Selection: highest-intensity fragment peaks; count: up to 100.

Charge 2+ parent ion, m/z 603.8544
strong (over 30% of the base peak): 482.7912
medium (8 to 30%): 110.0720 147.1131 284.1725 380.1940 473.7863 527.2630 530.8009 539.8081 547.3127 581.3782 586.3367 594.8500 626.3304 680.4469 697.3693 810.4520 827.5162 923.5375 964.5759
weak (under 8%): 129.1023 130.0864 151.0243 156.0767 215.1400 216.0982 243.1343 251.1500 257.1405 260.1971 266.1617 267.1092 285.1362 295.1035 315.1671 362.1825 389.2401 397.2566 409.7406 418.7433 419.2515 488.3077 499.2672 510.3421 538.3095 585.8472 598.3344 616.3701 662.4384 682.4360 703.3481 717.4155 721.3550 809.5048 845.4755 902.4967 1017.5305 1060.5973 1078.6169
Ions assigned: {"110.0720": "immonium H", "129.1023": "y1-H2O", "130.0864": "y1-NH3", "147.1131": "y1", "215.1400": "a2", "243.1343": "b2", "251.1500": "internal LH", "257.1405": "internal HF-CO", "266.1617": "y2-H2O", "267.1092": "internal EH", "284.1725": "y2", "285.1362": "internal HF", "362.1825": "b3-H2O", "380.1940": "b3", "397.2566": "y3", "482.7912": "y8²⁺", "499.2672": "a4", "510.3421": "y4", "527.2630": "b4", "530.8009": "b9²⁺", "538.3095": "y9-H2O²⁺", "547.3127": "y9²⁺", "581.3782": "y5", "594.8500": "precursor-H2O²⁺", "598.3344": "a5", "626.3304": "b5", "680.4469": "y6", "697.3693": "b6", "810.4520": "b7", "827.5162": "y7", "923.5375": "b8", "964.5759": "y8", "1060.5973": "b9"}
Top candidate: LEHFVAILHK
Match probability: 99%
Modified residues: none; Molecular formula: C58H91N15O13; Mass error: +1.8 ppm; Matched intensity: 82%; Protein match: Volume-regulated anion channel subunit LRRC8B (LRRC8B, Q6P9F7); Residues: 149-158; Protein's organism: Homo sapiens; Neutral mass: 1205.694 Da; Order not fixed by the main ion series: none

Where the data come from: Source organism: Homo sapiens. The protein sample was treated with trypsin for digestion. Ion dissociation was performed by HCD.